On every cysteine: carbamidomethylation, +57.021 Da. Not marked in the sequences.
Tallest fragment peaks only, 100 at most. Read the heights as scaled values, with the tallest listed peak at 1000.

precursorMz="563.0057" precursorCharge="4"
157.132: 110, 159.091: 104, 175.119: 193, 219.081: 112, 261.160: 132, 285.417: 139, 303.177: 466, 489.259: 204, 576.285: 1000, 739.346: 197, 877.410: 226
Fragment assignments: 175.12 y1 +R, 303.18 y3 +AG, 489.26 y4 +W, 576.29 y5 +S, 739.35 y6 +Y, 877.41 b8, 219.08 a2, 159.09 imm(W)
Rank 1: DMVHISHGPVGCGYYSWAGR (good)
Modified residues: only the fixed ones
Elemental formula: C99H141N29O28S2
Calculated monoisotopic mass: 2247.9942 Da
Mass error: -0.2 ppm
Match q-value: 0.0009
Order taken from the database: D1-G8, P9-Y14, A18-G19

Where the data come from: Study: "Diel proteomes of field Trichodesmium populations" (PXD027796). The sample: organism: Trichodesmium; material: colonies of mixed morphology; setting: open ocean surface, subtropical Atlantic; extract: SDS protein extract, tryptic digest. Proteins were digested with trypsin. Data acquired on Q Exactive HF.